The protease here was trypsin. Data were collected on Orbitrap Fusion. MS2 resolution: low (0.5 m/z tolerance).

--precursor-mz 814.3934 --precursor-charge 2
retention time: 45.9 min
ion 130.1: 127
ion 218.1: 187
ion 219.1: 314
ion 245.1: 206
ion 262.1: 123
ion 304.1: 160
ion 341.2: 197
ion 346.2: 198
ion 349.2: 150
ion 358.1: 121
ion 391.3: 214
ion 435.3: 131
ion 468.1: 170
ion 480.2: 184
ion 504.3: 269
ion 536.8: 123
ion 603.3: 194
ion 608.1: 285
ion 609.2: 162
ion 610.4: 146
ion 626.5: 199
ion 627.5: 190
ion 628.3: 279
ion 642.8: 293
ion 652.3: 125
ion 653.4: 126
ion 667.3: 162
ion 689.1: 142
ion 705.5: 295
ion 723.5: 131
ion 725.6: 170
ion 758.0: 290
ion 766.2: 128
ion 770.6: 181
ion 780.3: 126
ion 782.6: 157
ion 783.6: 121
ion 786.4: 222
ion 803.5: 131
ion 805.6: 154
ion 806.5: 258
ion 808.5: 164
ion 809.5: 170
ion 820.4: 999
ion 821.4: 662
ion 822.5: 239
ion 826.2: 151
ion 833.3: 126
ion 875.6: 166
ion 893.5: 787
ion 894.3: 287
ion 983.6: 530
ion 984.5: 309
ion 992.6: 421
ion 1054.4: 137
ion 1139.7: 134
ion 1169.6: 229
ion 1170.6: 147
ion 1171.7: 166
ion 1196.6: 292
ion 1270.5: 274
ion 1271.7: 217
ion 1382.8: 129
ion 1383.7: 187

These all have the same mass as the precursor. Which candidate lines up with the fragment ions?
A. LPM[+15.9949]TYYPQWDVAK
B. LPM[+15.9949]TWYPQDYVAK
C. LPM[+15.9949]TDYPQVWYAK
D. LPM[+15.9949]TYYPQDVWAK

Answer B: LPM[+15.9949]TWYPQDYVAK.

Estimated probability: 0.99
Ion assignments: y1-NH3 = 130.1 | y2 = 218.1 | b3 = 358.1 | y4 = 480.2 | y6-H2O = 705.5 | y6 = 723.5 | y12++ = 758.0 | y7-NH3 = 803.5 | parent-H2O++ = 805.6 | b6 = 808.5 | y7 = 820.4 | y7 isotope = 821.4 | y8 = 983.6 | y8 isotope = 984.5 | y9 = 1169.6 | y9 isotope = 1170.6 | y10 = 1270.5 | y10 isotope = 1271.7